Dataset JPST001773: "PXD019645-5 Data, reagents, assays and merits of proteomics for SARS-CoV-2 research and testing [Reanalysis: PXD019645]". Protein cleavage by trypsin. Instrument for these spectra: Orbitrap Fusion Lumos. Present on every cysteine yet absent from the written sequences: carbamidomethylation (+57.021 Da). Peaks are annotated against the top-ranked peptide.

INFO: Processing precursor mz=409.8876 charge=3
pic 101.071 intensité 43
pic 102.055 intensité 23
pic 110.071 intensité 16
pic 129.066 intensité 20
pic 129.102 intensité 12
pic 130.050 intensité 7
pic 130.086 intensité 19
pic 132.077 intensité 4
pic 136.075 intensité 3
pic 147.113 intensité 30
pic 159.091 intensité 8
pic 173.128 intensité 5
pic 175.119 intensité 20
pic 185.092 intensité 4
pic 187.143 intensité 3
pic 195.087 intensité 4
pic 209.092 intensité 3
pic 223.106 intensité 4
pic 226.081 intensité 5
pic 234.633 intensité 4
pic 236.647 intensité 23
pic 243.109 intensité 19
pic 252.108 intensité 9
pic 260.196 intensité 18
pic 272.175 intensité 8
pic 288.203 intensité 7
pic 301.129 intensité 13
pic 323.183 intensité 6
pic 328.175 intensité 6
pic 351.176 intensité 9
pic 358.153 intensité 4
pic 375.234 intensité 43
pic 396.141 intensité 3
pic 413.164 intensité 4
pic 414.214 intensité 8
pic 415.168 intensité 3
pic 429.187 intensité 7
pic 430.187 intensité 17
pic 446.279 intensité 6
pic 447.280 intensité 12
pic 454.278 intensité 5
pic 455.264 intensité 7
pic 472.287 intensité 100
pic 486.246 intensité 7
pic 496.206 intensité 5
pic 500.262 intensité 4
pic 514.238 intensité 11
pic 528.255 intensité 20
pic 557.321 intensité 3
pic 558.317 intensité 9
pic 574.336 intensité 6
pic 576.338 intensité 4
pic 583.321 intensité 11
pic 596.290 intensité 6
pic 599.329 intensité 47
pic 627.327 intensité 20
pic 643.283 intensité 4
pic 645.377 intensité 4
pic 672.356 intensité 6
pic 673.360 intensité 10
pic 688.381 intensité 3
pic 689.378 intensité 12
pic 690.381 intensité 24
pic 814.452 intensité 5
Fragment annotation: 472.287 (y4), 599.329 (a6), 375.234 (y3), 236.647 (y4^2+), 102.055 (imm(E)), 528.255 (b5), 175.119 (y1), 627.327 (b6), 110.071 (imm(H)), 583.321 (y5-H2O), 351.176 (internal HGGV), 252.108 (internal HGG), 414.214 (b3), 288.203 (y2), 455.264 (y4-NH3), 454.278 (y4-H2O), 500.262 (a5), 358.153 (internal YHG), 136.075 (imm(Y))
Call: IYHGGVEPSLR [confident]
Modifications: none
Elemental formula: C55H86N16O16
Monoisotopic mass: 1226.6408 Da
Precursor mass error: +0.2 ppm
Share of listed intensity explained: 47%
Backbone bonds with an ion: 7 of 10
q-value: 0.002